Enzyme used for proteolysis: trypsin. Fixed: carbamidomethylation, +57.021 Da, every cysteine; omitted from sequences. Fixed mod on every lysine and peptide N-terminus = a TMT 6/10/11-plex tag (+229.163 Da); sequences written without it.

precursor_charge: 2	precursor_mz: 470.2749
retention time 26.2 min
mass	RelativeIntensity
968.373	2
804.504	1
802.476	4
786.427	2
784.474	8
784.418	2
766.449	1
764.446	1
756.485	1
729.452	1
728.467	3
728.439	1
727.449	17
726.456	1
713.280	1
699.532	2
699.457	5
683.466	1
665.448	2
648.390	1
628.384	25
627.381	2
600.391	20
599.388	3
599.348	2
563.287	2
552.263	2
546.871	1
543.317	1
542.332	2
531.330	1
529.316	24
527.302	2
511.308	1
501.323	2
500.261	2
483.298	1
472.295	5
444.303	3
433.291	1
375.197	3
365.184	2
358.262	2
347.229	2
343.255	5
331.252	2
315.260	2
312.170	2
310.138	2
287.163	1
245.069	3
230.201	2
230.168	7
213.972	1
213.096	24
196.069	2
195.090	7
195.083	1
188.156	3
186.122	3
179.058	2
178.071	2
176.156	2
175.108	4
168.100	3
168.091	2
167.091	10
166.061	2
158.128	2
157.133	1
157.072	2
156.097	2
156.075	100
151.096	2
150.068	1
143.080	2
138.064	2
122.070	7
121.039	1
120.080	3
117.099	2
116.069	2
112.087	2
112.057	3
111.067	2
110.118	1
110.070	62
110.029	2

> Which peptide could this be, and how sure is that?
IEGVVGH [good]

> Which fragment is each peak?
[(110.070, "imm H"), (138.064, "y1-H2O"), (156.075, "y1"), (213.096, "y2"), (230.168, "tag ion"), (312.170, "y3"), (315.260, "a1"), (343.255, "b1"), (444.303, "a2"), (472.295, "b2"), (501.323, "a3"), (511.308, "b3-H2O"), (529.316, "b3"), (600.391, "a4"), (628.384, "b4"), (699.457, "a5"), (727.449, "b5"), (784.474, "b6")]

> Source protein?
Peptidase M1 membrane alanine aminopeptidase domain-containing protein (HaLaN_15662, A0A699Z9E0, Haematococcus lacustris), residues 143 to 149; the same sequence is also encoded elsewhere (other genes: 1).

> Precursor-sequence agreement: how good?
Against the calculated m/z of 470.2767, the error is -3.8 ppm.

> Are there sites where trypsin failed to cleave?
Zero.

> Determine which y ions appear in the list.
y1, y2 and y3.